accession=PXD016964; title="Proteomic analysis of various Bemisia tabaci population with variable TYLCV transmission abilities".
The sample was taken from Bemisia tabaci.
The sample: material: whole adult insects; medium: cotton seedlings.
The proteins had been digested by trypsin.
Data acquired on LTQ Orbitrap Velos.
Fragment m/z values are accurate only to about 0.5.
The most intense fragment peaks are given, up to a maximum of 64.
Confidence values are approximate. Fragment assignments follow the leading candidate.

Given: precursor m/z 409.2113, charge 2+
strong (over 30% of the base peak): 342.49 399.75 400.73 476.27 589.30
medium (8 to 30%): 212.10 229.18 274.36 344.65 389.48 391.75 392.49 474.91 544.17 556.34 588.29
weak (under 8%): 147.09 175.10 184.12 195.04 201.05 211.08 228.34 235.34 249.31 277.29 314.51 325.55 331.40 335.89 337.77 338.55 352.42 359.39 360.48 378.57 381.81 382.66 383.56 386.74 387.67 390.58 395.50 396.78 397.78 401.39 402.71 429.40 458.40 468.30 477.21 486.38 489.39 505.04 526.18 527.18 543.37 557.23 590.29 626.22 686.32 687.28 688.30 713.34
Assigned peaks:
y1 +R: 175.10
y2 +V: 274.36
y3 +D: 389.48
y4 +S: 476.27
y5 +I: 589.30
b2 +NN: 229.18
b3 +I: 342.49
b4 +S: 429.40
b5 +D: 544.17
b2-H2O: 211.08
b2-NH3: 212.10
b5-H2O: 526.18
b5-NH3: 527.18
precursor-H2O++: 399.75
y3 13C: 390.58
y4 13C: 477.21
y5 13C: 590.29
Putative IDs:
* NNISDVR [firm]
PTMs: none
Formula: C32H56N12O13
Precursor error: -1.1 ppm
Explained intensity: 54%
Cleavages seen: 5 of 6
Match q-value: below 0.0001
Protein match: cAMP-dependent protein kinase type II regulatory subunit (BEMITA_LOCUS1048, A0A9P0EZ20)
Residues: 374-380
Species: Bemisia tabaci
Order not fixed by the main ion series: none